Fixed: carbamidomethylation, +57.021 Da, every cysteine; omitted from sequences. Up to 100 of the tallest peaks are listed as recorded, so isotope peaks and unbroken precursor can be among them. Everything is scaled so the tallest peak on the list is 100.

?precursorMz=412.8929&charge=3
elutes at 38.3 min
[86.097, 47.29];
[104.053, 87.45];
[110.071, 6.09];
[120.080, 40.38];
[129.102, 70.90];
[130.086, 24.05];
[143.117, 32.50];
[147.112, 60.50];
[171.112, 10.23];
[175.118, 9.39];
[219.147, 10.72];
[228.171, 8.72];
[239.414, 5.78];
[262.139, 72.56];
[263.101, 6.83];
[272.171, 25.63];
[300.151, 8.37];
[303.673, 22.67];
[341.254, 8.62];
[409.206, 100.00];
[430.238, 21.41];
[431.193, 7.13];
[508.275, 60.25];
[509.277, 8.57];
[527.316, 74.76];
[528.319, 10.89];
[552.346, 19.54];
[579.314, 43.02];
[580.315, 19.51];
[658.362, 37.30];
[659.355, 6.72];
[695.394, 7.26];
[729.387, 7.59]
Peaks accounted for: 147.112 y1 +K | 262.139 y2 +D | 409.206 y3 +F | 508.275 y4 +V | 579.314 y5 +A | 228.171 b2 +KV | 341.254 b3 +L | 527.316 b5 +AD | 658.362 b6 +M | 729.387 b7 +A | 129.102 y1-H2O | 130.086 y1-NH3 | 143.117 int. AV-CO | 171.112 int. AV | 263.101 int. FD | 431.193 int. LADM | 86.097 imm L/I | 104.053 imm M | 120.080 imm F | 509.277 y4 isotope | 528.319 b5 isotope | 580.315 y5 isotope
Match: KVLADMAVFDK, probability 99%
PTMs: none
Monoisotopic mass: 1235.6584 Da
Error: -1.2 ppm
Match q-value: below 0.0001
From protein: Large ribosomal subunit protein bL20 (rplT, A0A081VDL1)
Location: 93-103
Order not fixed by the main ion series: K1-V2, A4-D5

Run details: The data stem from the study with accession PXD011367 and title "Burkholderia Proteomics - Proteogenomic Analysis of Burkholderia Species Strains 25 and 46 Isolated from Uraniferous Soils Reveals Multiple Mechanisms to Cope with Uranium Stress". Sample species: Burkholderia sp. H5.7(2011). Protein digestion was performed with trypsin. Recorded on Q Exactive.